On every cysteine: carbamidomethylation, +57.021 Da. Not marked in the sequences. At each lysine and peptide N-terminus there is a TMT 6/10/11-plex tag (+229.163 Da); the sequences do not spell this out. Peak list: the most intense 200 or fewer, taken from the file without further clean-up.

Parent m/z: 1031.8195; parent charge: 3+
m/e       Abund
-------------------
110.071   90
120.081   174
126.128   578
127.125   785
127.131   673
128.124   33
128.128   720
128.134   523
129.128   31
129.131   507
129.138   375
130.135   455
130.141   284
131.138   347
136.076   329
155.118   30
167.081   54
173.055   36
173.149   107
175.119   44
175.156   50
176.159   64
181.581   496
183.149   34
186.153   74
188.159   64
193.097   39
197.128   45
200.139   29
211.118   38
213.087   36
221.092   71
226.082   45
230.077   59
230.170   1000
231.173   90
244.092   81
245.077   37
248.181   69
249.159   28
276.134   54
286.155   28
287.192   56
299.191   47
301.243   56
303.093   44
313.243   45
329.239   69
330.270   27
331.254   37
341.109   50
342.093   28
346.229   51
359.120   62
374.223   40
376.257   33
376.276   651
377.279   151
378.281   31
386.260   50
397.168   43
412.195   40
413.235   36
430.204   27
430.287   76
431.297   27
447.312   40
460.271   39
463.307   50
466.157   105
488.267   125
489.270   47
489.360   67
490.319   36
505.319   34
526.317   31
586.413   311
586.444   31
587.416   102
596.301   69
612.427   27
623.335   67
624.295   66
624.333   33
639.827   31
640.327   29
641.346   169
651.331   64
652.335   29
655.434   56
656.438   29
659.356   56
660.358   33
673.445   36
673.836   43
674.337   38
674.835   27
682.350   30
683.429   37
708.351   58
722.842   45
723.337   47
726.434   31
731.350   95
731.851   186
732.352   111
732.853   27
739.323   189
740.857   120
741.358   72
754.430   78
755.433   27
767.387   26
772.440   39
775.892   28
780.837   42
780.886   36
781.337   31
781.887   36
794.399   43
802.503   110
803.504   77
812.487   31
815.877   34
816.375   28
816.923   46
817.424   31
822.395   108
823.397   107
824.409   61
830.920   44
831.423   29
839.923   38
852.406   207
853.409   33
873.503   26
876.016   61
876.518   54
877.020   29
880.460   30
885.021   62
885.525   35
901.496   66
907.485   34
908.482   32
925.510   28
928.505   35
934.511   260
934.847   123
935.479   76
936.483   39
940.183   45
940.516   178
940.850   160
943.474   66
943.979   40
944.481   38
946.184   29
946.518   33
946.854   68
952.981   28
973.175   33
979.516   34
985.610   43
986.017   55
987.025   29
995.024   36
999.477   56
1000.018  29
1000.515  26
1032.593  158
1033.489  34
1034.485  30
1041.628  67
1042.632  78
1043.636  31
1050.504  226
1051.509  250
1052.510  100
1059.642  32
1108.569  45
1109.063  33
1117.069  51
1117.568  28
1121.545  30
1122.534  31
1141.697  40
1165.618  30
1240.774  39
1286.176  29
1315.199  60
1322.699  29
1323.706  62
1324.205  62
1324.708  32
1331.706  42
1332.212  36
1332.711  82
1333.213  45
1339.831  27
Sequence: GSNYGNIDARS[+79.9663]DVVVGS[+79.9663]IFS[+79.9663]PIK [strong, 95%]
PTMs: phosphorylation on S11, phosphorylation on S17 and phosphorylation on S20
Formula: C121[13C]8H210N31[15N]2O48P3
Calculated monoisotopic mass: 3092.4428 Da
Share of listed intensity explained: 56%
Backbone bonds with an ion: 12 of 22
Protein: Rad21/Rec8-like protein N-terminal domain-containing protein (PF3D7_1440100, Q8IL69)
Observed mass: 3092.437 Da
Order not shown by the fragments: R10-S20
Interpreted peaks: 376.276 (y1), 489.360 (y2), 586.413 (y3), 287.192 (b1), 374.223 (b2), 488.267 (b3), 651.331 (b4), 708.351 (b5), 822.395 (b6), 935.479 (b7), 1050.504 (b8), 1121.545 (b9), 655.434 (y4-H3PO4), 802.503 (y5-H3PO4), 673.836 (b11-H3PO4 2+), 731.350 (b12-H3PO4 2+), 780.886 (b13-H3PO4 2+), 346.229 (a2), 460.271 (a3), 623.335 (a4), 794.399 (a6), 907.485 (a7), 120.081 (Imm-F), 136.076 (Imm-Y), 230.170 (whole tag), 126.128 (reporter ion), 127.125 (reporter ion), 127.131 (reporter ion), 128.124 (reporter ion), 128.128 (reporter ion), 128.134 (reporter ion), 129.128 (reporter ion), 129.131 (reporter ion), 129.138 (reporter ion), 130.135 (reporter ion), 130.141 (reporter ion), 131.138 (reporter ion), 231.173 (whole tag M+1), 377.279 (y1 M+1), 378.281 (y1 M+2), 489.270 (b3 M+1), 587.416 (y3 M+1), 624.333 (a4 M+1), 652.335 (b4 M+1), 656.438 (y4-H3PO4 M+1), 674.337 (b11-H3PO4 2+ M+1), 674.835 (b11-H3PO4 2+ M+2), 803.504 (y5-H3PO4 M+1), 823.397 (b6 M+1), 908.482 (a7 M+1), 936.483 (b7 M+1), 1051.509 (b8 M+1), 1052.510 (b8 M+2)

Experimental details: Sample from Plasmodium falciparum 3D7. The sample: strain: 3D7 DiCre PP7-HA:loxP; material: schizonts (saponin-lysed parasite pellet); medium: RPMI 1640 with Albumax II in human erythrocytes; extract: SMOAC phosphopeptide enrichment, basic reversed-phase fractionation; tmt channels: vehicle (DMSO) vs rapamycin-induced PP7 disruption, 5 each; fraction: fraction 4. Peptides were produced with trypsin as the protease. The measurements used Orbitrap Eclipse as the mass spectrometer and HCD for fragmentation.